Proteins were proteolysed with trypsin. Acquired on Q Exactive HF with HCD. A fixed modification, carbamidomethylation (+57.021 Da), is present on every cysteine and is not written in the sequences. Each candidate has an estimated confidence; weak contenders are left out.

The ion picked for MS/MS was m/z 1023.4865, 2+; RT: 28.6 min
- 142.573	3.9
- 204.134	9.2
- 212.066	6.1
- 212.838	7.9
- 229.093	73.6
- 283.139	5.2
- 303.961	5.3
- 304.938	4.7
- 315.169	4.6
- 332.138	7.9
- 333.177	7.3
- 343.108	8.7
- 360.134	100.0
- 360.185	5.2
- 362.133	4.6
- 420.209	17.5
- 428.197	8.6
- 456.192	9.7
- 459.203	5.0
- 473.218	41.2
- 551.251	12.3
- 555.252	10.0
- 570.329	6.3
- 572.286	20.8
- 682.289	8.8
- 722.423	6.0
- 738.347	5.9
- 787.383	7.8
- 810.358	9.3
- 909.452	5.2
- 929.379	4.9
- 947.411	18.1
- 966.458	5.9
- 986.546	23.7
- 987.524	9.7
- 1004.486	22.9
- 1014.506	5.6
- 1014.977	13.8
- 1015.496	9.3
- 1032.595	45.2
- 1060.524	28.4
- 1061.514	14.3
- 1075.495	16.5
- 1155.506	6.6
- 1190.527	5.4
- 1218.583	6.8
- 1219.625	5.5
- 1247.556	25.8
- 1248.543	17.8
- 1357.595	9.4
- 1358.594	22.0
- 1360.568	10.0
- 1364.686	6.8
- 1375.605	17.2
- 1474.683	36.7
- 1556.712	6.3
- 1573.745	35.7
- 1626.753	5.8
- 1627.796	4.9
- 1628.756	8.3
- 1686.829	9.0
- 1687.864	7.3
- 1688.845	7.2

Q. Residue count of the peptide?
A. Its length is 18 residues.

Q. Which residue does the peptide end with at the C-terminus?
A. Lysine (K).

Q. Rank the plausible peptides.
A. NNMIVVQGDKHQMMSEGK
Assignment confidence: 99%
Runners-up: none found

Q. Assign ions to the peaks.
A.
204.134 → y2
212.066 → b2-17
229.093 → b2
315.169 → y3-18
332.138 → a3
333.177 → y3
343.108 → b3-17
360.134 → b3
420.209 → y4
456.192 → b4-17
473.218 → b4
551.251 → y5
555.252 → b5-17
572.286 → b5
682.289 → y6
787.383 → y14^2+
810.358 → y7
909.452 → y16^2+
947.411 → y8
966.458 → y17^2+
1014.977 → parent-17^2+
1075.495 → y9
1190.527 → y10
1247.556 → y11
1357.595 → y12-18
1358.594 → y12-17
1364.686 → b12
1375.605 → y12
1474.683 → y13
1556.712 → y14-17
1573.745 → y14
1626.753 → b14
1686.829 → y15